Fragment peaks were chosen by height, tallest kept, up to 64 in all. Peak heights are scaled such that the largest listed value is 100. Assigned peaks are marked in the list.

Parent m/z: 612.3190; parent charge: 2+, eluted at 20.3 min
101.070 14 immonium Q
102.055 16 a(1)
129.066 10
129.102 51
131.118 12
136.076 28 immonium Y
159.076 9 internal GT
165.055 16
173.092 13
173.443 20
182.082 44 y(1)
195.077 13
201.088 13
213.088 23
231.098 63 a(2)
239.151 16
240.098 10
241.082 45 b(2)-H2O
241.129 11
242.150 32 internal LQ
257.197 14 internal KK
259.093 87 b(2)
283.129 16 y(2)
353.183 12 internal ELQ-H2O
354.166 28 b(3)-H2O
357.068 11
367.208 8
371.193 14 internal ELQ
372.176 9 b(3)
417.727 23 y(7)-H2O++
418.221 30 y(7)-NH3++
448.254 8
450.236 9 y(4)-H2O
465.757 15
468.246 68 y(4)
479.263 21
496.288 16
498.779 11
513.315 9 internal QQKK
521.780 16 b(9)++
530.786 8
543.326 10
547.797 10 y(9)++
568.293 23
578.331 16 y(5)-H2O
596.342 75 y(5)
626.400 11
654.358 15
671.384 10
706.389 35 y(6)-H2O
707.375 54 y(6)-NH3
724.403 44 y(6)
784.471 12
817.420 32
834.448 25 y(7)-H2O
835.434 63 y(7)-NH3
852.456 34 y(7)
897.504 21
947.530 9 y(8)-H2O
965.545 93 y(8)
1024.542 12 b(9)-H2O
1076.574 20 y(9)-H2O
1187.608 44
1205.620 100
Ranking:
1. EELQQKKGTY, almost certain, 99%
Modified residues: none
Molecular formula: C53H86N14O19
Theoretical neutral mass: 1222.6194 Da
Matched intensity: 65%
Bond coverage: 8 of 9
Protein match: A-kinase anchor protein 13 (AKAP13, Q12802)
Residues: 2638-2647
Taxon: Homo sapiens
Observed mass: 1222.623 Da

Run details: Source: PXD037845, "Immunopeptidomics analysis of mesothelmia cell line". Sampled organism(s): Homo sapiens. There was no protease digestion in this experiment. The instrument was Orbitrap Fusion.